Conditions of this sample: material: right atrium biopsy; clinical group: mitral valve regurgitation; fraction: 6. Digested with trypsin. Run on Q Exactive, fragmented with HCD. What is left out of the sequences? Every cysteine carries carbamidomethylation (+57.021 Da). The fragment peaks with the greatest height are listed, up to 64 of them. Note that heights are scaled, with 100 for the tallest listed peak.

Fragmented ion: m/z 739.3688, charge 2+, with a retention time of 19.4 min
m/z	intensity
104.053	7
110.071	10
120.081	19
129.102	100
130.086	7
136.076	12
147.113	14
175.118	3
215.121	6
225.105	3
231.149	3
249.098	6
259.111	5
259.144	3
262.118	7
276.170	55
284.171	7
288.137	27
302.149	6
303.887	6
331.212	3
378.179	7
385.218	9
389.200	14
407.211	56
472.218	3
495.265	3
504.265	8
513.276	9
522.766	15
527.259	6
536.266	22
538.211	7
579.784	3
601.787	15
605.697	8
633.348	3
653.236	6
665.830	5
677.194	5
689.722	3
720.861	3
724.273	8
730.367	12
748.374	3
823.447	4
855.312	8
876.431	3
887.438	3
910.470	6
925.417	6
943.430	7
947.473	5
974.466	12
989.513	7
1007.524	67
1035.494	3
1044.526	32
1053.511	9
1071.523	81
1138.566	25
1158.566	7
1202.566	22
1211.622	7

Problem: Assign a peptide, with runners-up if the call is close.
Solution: FKMPSM[Oxidation]NIQTHK [secure]

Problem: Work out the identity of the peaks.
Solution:
- immonium M, 104.053
- immonium H, 110.071
- immonium F, 120.081
- y1-H2O, 129.102
- y1-NH3, 130.086
- y1, 147.113
- b2-NH3, 259.144
- b2, 276.170
- y2, 284.171
- y3, 385.218
- b3-H2O, 389.200
- b3, 407.211
- y4-H2O, 495.265
- b4, 504.265
- y4, 513.276
- y9-H2O++, 527.259
- y9++, 536.266
- y10++, 601.787
- y11++, 665.830
- precursor-H2O++, 730.367
- y7, 887.438
- y8-CH4SO, 910.470
- y8, 974.466
- y9-CH4SO, 1007.524
- y9-H2O, 1053.511
- y9, 1071.523
- y10-CH4SO, 1138.566
- y10, 1202.566

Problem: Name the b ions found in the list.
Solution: b2, b3 and b4.

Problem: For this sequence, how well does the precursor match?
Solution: The calculated value is m/z 739.3681, and the resulting error is +0.9 ppm.

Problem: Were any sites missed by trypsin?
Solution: 1; cleavage was missed after K2.